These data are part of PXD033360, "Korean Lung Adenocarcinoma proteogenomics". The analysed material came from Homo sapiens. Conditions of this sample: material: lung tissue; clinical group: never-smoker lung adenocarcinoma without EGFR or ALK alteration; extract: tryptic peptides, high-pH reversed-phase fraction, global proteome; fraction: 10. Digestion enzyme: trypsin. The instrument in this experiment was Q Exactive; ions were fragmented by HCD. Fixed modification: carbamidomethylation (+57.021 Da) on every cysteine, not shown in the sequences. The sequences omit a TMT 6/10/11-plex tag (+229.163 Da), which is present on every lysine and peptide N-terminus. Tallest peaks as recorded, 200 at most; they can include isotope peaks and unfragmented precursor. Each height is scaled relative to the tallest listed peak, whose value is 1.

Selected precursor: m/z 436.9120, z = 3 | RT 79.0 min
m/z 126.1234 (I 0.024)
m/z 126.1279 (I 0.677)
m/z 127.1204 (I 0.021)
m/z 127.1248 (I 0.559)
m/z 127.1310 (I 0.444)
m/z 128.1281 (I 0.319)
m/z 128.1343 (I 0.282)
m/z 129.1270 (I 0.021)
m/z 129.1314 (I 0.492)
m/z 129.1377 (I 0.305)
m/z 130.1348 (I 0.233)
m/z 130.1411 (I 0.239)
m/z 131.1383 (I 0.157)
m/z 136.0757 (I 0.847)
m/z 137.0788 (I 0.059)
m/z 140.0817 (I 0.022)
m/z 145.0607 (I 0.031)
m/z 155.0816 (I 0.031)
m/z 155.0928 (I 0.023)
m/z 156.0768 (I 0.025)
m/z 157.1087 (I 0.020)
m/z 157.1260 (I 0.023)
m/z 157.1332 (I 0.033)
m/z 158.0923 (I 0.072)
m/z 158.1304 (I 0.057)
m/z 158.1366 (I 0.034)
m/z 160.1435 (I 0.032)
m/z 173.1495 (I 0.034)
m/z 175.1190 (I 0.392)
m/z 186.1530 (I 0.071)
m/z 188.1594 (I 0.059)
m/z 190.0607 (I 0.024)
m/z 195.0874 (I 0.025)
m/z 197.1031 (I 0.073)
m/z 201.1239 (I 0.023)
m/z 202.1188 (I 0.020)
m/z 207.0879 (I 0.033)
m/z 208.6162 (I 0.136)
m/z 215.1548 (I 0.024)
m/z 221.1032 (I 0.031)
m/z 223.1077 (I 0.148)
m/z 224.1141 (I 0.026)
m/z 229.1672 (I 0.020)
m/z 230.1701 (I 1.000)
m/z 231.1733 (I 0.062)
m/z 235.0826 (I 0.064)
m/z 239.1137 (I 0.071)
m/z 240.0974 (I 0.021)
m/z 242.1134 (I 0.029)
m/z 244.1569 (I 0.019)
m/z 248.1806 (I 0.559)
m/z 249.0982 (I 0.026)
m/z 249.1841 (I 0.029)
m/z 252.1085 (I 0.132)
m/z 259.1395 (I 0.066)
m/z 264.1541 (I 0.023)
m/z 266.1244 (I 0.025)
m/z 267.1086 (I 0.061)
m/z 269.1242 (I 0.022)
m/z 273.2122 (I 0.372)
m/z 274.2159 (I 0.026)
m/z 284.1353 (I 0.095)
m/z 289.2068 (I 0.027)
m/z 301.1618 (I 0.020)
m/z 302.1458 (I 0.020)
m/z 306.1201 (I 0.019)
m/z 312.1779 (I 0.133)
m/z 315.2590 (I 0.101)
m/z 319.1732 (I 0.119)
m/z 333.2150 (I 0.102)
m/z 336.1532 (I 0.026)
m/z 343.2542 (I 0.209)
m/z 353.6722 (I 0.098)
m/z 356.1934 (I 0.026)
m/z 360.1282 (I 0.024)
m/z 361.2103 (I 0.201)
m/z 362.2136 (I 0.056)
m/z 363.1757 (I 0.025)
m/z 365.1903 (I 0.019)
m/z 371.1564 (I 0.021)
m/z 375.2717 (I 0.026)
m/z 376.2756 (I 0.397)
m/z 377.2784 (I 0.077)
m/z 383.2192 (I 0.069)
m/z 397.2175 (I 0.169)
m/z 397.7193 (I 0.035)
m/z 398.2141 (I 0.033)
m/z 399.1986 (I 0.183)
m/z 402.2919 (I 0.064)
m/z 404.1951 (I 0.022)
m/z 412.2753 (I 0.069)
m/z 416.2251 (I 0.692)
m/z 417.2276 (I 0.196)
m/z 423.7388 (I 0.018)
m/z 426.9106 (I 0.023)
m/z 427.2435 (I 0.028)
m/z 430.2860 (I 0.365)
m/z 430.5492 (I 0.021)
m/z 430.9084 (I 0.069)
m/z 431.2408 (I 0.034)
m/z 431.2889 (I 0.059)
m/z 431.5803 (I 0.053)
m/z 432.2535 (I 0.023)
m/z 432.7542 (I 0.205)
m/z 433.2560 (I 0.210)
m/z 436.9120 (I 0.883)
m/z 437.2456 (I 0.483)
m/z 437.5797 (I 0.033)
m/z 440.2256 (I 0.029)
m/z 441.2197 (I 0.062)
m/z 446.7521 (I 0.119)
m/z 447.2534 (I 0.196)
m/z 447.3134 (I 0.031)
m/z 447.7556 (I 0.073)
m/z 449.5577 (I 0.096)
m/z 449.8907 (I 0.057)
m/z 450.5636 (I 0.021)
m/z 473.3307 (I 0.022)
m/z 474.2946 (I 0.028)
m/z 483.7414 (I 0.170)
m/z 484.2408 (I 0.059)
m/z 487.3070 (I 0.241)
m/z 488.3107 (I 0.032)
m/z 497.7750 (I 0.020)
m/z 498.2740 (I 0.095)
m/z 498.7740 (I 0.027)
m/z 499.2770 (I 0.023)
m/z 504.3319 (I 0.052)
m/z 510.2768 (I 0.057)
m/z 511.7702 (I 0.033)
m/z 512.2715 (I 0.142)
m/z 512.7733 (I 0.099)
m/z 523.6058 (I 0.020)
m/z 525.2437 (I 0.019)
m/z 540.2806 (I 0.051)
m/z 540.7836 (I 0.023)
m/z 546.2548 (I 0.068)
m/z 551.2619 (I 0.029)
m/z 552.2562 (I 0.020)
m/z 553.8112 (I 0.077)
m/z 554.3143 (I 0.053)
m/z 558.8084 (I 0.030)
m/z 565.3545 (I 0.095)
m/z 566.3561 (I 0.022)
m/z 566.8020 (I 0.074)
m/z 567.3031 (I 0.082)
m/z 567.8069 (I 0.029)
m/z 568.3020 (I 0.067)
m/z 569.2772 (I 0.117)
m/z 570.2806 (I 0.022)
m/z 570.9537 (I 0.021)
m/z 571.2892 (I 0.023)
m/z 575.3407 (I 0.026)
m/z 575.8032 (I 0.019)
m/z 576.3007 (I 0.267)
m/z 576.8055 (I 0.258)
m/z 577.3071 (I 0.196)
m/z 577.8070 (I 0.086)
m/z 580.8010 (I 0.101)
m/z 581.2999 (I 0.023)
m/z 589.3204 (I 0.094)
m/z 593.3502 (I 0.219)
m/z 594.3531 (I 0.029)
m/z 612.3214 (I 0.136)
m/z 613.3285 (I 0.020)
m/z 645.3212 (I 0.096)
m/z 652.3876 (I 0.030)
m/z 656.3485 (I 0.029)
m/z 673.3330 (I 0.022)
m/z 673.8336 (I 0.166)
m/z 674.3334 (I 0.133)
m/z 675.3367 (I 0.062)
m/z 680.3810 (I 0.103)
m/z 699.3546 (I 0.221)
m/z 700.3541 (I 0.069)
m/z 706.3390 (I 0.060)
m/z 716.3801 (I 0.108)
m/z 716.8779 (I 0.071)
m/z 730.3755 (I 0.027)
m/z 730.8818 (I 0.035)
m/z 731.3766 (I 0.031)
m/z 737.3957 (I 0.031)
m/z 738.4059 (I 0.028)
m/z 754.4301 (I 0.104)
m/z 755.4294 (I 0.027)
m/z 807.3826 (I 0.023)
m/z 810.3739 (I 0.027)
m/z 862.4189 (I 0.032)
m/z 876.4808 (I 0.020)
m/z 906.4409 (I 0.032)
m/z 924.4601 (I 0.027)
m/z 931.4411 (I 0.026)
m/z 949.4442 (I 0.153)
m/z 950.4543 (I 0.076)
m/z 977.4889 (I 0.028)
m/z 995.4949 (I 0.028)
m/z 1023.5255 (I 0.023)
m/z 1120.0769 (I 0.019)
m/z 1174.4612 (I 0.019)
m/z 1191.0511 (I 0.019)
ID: LSYSGRPGSR
Reliability: 99%
Chemical formula: C53[13C]4H94N17[15N]O17
Calculated monoisotopic mass: 1307.7149 Da
Error: -0.5 ppm
Intensity explained: 57%
Peaks accounted for:
175.1190: y1
319.1732: y3
416.2251: y4
208.6162: y4++
716.3801: y7
440.2256: y8++
483.7414: y9++
343.2542: b1
430.2860: b2
593.3502: b3
680.3810: b4
737.3957: b5
447.2534: b6++
157.1087: y1-H2O
158.0923: y1-NH3
301.1618: y3-H2O
302.1458: y3-NH3
398.2141: y4-H2O
399.1986: y4-NH3
612.3214: y6-NH3
699.3546: y7-NH3
862.4189: y8-NH3
949.4442: y9-NH3
412.2753: b2-H2O
575.3407: b3-H2O
876.4808: b6-NH3
558.8084: b9-H2O++
315.2590: a1
402.2919: a2
565.3545: a3
652.3876: a4
430.9084: p-H2O+++
436.9120: p+++
242.1134: internal PGS
136.0757: immonium Y
230.1701: intact tag
126.1234: tag reporter
126.1279: tag reporter
127.1204: tag reporter
127.1248: tag reporter
127.1310: tag reporter
128.1281: tag reporter
128.1343: tag reporter
129.1270: tag reporter
129.1314: tag reporter
129.1377: tag reporter
130.1348: tag reporter
130.1411: tag reporter
131.1383: tag reporter
137.0788: immonium Y isotope
231.1733: intact tag isotope
417.2276: y4 isotope
431.2408: p-H2O+++ isotope
437.2456: p+++ isotope
437.5797: p+++ 2nd isotope
447.7556: b6++ isotope
484.2408: y9++ isotope
566.3561: a3 isotope
594.3531: b3 isotope
613.3285: y6-NH3 isotope
700.3541: y7-NH3 isotope
738.4059: b5 isotope
950.4543: y9-NH3 isotope
Probably co-isolated: MIDERQQELTHQEHR, charge 5, m/z 436.62; its peaks: y2 312.1779, y3 441.2197, b2 474.2946, y4 569.2772, b3 589.3204, y5 706.3390, y6 807.3826